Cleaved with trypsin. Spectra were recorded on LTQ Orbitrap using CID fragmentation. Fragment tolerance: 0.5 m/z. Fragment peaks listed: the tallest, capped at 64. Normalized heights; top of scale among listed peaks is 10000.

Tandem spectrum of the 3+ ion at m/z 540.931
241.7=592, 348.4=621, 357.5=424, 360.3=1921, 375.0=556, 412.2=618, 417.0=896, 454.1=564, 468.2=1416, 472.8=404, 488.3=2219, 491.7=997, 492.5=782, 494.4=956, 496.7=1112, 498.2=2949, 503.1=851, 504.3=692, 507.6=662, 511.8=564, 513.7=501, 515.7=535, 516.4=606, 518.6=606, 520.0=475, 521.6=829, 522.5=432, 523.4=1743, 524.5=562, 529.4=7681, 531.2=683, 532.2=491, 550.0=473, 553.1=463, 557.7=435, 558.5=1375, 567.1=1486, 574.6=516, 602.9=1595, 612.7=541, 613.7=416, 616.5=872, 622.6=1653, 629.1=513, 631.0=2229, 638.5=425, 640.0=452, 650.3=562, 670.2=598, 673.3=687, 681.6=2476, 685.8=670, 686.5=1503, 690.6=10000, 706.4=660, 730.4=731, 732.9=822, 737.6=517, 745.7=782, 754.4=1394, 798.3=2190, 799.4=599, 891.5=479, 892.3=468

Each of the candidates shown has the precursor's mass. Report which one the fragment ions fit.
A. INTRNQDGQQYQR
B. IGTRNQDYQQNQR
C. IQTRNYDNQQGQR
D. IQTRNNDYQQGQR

C, i.e. IQTRNYDNQQGQR.

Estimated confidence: 0.99
Assigned peaks: {"360.3": "y3", "488.3": "y4", "616.5": "y5", "730.4": "y6", "640.0": "y10^2+", "690.6": "y11^2+", "754.4": "y12^2+", "891.5": "b7", "681.6": "y11-H2O^2+", "494.4": "b8-H2O^2+", "558.5": "b9-H2O^2+", "622.6": "b10-H2O^2+"}